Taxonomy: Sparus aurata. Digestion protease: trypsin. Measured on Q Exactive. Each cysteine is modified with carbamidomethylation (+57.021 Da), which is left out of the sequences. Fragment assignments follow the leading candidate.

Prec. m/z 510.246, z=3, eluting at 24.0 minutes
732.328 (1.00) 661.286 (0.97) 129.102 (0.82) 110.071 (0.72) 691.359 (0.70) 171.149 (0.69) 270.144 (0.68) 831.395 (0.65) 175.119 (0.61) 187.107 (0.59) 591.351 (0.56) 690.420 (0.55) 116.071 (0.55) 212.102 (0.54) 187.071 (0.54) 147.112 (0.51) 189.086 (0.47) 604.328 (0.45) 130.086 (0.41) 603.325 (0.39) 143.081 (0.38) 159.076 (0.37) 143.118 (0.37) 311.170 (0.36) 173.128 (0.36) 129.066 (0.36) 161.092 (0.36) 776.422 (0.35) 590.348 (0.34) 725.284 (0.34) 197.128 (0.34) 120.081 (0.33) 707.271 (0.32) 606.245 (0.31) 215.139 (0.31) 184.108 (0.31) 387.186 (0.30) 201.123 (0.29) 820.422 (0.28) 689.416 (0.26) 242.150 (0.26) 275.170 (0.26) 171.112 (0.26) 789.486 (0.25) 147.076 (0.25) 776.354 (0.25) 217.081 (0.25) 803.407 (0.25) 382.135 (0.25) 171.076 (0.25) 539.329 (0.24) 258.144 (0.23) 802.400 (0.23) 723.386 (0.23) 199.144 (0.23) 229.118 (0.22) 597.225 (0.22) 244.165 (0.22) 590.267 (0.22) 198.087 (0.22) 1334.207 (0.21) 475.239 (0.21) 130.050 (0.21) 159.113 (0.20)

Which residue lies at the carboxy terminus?
Lysine, K.

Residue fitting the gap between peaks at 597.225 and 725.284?
Measured gap 128.059 versus residue mass 128.059: a match to glutamine (Q).

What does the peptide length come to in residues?
13 residues long.

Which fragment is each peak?
immonium H at 110.071, y(1)-18 at 129.102, y(1)-17 at 130.086, y(1) at 147.112, a(2) at 217.081, y(2)-18 at 258.144, b(3) at 382.135, y(3)-17 at 387.186, b(5) at 597.225, y(5) at 604.328, y(6) at 691.359, b(6)-18 at 707.271, b(6) at 725.284

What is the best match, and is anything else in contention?
DEHQSQISSLQEK
Probability: 0.99
Competing matches: n/a

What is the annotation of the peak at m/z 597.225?
The ion b(5) accounts for m/z 597.225: the first 5 residues (DEHQS), charge 1+.